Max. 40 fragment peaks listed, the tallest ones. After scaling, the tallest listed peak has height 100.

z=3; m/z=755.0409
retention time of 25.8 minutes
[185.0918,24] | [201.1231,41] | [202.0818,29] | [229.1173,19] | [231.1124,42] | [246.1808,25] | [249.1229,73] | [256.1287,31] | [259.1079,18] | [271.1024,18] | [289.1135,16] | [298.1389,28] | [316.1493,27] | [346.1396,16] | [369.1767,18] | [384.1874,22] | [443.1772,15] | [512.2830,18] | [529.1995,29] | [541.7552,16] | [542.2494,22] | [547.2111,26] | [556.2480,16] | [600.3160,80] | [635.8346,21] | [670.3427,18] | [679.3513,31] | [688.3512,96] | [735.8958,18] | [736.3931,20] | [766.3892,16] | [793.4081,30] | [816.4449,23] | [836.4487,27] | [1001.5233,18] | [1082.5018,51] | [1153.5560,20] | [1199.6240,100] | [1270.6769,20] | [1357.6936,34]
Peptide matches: {"EFSNSIDISAPTNAKPSEEVK": "strong"}
Modifications: none
Molecular formula: C97H155N25O37
Monoisotopic mass: 2262.1016 Da
Backbone bonds with an ion: 9 of 20
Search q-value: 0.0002
From protein: CD109 antigen (TepII, A0ZWR1)
Protein's organism: Drosophila melanogaster
Measured neutral mass: 2262.101 Da
Peak labels:
- 185.0918: int. PS
- 201.1231: int. SI
- 202.0818: int. SN
- 229.1173: int. ID
- 246.1808: y2
- 249.1229: a2
- 256.1287: int. SAP
- 259.1079: b2-H2O
- 271.1024: int. SNS-H2O
- 289.1135: int. SNS
- 298.1389: int. SID-H2O
- 316.1493: int. SID
- 346.1396: b3-H2O
- 384.1874: int. APTN
- 443.1772: int. PSEE
- 512.2830: int. PTNAK
- 547.2111: b5-H2O
- 600.3160: y11²⁺
- 635.8346: y12²⁺
- 670.3427: y6-H2O
- 679.3513: y13²⁺
- 688.3512: y6
- 735.8958: y14²⁺
- 736.3931: y14²⁺ M+1
- 793.4081: y15²⁺
- 816.4449: y7
- 1001.5233: y9
- 1199.6240: y11
- 1357.6936: y13

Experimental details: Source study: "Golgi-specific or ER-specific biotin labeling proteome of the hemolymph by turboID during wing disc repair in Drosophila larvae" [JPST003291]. organism=Drosophila melanogaster. Conditions of this sample: material: larval hemolymph; genotype: fat body Mgat2-V5-TurboID (Golgi-targeted); treatment: wing disc ablation. The digesting enzyme was trypsin. How were the spectra acquired? On Q Exactive, using HCD.